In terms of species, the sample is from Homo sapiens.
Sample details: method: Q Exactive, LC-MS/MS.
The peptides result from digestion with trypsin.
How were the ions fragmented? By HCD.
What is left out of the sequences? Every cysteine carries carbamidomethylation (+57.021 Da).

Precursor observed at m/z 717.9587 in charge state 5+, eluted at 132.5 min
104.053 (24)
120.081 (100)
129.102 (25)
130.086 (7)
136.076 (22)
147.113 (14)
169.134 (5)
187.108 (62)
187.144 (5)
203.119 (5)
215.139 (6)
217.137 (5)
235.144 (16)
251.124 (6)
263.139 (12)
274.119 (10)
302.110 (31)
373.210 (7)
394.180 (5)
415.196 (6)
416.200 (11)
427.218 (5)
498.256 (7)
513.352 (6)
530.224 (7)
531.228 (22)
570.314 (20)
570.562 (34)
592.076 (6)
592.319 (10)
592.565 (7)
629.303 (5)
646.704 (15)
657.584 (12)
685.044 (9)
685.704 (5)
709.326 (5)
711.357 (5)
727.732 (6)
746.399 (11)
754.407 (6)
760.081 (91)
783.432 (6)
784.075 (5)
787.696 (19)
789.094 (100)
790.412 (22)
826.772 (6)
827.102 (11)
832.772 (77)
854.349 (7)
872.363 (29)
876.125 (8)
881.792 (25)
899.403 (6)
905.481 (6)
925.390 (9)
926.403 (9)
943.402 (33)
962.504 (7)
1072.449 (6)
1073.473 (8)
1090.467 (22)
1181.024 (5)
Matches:
1. APSLEDGSDAFMSPQDVRGTSENLPERSVPLRK, probability 90%
Modifications: none | Formula: C151H245N45O54S | Cleavages seen: 11 of 32 | Protein: Large neutral amino acids transporter small subunit 3 (SLC43A1, O75387) | Position in protein: 265-297
Interpreted peaks:
104.053 (24) = imm M
120.081 (100) = imm F
129.102 (25) = y1-H2O
130.086 (7) = y1-NH3
136.076 (22) = none
147.113 (14) = y1
169.134 (5) = none
187.108 (62) = int. SV
187.144 (5) = none
203.119 (5) = none
215.139 (6) = none
217.137 (5) = none
235.144 (16) = none
251.124 (6) = none
263.139 (12) = none
274.119 (10) = none
302.110 (31) = none
373.210 (7) = none
394.180 (5) = none
415.196 (6) = none
416.200 (11) = none
427.218 (5) = int. PSLE
498.256 (7) = b5
513.352 (6) = y4
530.224 (7) = none
531.228 (22) = none
570.314 (20) = none
570.562 (34) = none
592.076 (6) = none
592.319 (10) = none
592.565 (7) = none
629.303 (5) = none
646.704 (15) = y17³⁺
657.584 (12) = none
685.044 (9) = y18³⁺
685.704 (5) = none
709.326 (5) = none
711.357 (5) = none
727.732 (6) = y19³⁺
746.399 (11) = none
754.407 (6) = y13-NH3²⁺
760.081 (91) = y20³⁺
783.432 (6) = none
784.075 (5) = none
787.696 (19) = none
789.094 (100) = y21³⁺
790.412 (22) = none
826.772 (6) = none
827.102 (11) = none
832.772 (77) = y22³⁺
854.349 (7) = b9-H2O
872.363 (29) = b9
876.125 (8) = none
881.792 (25) = y23³⁺
899.403 (6) = none
905.481 (6) = y24³⁺
925.390 (9) = b10-H2O
926.403 (9) = none
943.402 (33) = b10
962.504 (7) = none
1072.449 (6) = b11-H2O
1073.473 (8) = none
1090.467 (22) = b11
1181.024 (5) = none